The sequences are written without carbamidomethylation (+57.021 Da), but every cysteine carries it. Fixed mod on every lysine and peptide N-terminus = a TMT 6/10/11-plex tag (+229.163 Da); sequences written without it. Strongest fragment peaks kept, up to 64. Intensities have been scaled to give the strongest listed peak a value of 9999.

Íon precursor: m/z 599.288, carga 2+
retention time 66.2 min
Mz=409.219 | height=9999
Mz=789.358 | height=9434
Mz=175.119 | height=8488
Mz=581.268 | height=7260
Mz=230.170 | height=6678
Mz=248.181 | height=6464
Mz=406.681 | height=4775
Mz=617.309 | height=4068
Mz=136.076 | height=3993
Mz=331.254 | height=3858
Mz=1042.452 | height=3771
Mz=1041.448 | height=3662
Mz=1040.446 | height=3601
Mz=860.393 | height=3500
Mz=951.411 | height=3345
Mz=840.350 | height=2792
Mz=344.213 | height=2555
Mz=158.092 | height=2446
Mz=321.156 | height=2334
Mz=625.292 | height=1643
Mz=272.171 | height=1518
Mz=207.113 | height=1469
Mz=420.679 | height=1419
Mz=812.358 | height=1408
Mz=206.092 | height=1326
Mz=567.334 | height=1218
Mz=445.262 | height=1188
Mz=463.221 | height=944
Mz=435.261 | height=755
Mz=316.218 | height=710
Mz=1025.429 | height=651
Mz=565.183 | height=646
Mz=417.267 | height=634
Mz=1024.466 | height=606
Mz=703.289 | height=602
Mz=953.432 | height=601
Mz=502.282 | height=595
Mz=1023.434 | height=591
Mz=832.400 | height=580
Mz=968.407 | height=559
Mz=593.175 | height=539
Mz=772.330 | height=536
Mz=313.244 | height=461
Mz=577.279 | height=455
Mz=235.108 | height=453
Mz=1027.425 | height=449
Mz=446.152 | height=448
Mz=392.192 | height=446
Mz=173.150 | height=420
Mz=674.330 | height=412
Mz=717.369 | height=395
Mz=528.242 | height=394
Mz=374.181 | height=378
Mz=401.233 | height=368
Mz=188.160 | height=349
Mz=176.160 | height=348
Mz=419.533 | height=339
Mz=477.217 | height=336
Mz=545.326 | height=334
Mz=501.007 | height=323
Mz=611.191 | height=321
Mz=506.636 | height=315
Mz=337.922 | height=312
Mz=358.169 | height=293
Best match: NTGDGDAYR
Chance of being right: 99%
Modifications: only the fixed ones | Bonds covered: 8 of 8 | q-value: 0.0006 | Source protein: Neutral alpha-glucosidase C (GANC, Q8TET4) | Location: 239-247 | Organism: Homo sapiens | Stretches of unproven order: none
Explained peaks: y_3 at 409.22; b_6 at 789.36; y_1 at 175.12; y_5 at 581.27; intact tag at 230.17; b_4 at 617.31; immonium Y at 136.08; b_7 at 860.39; b_1 at 344.21; y_1-NH3 at 158.09; y_2-NH3 at 321.16; int(AY-CO) at 207.11; b_2 at 445.26; a_1 at 316.22; a_2 at 417.27; b_3 at 502.28; a_7 at 832.40; b_6-NH3 at 772.33; int(AY) at 235.11; y_3-NH3 at 392.19; b_5 at 674.33

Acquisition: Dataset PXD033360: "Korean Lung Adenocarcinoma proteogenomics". The biological source of the sample is Homo sapiens. Experimental condition: material: lung tissue; clinical group: never-smoker lung adenocarcinoma without EGFR or ALK alteration; extract: tryptic peptides, high-pH reversed-phase fraction, global proteome; fraction: 3. Digestion of the proteins employed trypsin. Data were collected with HCD fragmentation on Q Exactive.